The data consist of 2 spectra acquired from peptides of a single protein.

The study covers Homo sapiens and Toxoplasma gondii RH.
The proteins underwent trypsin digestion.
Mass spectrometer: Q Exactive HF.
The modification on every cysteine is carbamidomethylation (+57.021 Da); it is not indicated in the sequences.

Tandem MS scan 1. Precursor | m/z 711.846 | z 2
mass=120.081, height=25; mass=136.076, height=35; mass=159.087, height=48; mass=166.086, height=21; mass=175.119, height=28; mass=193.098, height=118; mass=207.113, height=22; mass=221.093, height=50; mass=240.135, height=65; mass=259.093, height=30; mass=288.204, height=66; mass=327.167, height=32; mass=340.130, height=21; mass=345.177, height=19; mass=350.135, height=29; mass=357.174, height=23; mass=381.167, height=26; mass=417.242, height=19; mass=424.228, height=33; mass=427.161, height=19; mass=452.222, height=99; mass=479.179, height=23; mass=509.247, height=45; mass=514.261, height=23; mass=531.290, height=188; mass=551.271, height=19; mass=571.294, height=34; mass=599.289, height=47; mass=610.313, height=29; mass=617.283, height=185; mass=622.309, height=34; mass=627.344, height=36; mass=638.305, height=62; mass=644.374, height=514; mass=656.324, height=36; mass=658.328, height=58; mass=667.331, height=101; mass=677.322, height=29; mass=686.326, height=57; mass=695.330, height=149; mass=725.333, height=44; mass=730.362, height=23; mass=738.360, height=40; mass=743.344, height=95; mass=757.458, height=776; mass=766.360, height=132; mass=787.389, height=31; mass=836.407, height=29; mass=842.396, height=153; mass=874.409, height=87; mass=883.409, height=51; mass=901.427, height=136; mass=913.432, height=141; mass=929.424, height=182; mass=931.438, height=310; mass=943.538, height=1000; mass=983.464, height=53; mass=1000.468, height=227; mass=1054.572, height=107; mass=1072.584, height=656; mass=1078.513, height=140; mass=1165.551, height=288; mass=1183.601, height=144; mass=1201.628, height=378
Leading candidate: GTVSFGSGLHGWAF
Confidence: 99%
Ion assignments: imm(F) 120.081, y1 166.086, b3-H2O 240.135, b4-H2O 327.167, b4 345.177, int. HGW 381.167, y5 617.283, y6 730.362, y7 787.389, y8 874.409, y9-H2O 913.432, y9 931.438, b11 1000.468, y10 1078.513, y11 1165.551

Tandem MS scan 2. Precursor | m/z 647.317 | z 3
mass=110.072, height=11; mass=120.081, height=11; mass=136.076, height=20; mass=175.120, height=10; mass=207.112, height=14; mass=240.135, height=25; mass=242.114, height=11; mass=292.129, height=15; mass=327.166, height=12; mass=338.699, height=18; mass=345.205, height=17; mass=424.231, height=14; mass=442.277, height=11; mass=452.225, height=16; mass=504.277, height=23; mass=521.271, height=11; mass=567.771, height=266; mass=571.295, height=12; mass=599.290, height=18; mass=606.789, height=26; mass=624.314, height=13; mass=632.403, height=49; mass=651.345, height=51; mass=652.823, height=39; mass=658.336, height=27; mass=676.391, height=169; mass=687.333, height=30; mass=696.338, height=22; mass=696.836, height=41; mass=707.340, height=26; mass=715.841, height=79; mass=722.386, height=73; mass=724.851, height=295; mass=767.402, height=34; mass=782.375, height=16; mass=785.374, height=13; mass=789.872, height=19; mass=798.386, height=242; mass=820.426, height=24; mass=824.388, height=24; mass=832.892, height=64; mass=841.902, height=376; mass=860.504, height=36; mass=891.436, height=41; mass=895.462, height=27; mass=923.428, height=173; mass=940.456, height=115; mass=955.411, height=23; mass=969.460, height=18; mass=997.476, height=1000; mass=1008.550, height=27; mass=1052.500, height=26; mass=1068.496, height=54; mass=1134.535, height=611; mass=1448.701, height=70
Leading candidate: GTVSFGSGLHGW(+31.99)AFTVER
Confidence: 90%
Ion assignments: imm(H) 110.072, imm(F) 120.081, y1 175.120, b3-H2O 240.135, int. SFG 292.129, b4-H2O 327.166, y4 504.277, y9++ 567.771, y10++ 624.314, y5 651.345, y11++ 652.823, y12-H2O++ 687.333, y12++ 696.338, y13-H2O++ 715.841, y6 722.386, y13++ 724.851, y14-NH3++ 789.872, y14++ 798.386, y15-H2O++ 832.892, y15++ 841.902, y16++ 891.436, y7-NH3 923.428, y7 940.456, y8 997.476, y9 1134.535, y13 1448.701

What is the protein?
Elongation factor 2, putative (BN1205_043820, B6KID3, Toxoplasma gondii).

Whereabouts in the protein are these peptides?
GTVSFGSGLHGWAF (201-214), GTVSFGSGLHGWAFTVER (201-218).

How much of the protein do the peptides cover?
Of 832 residues, they cover 18 (2%).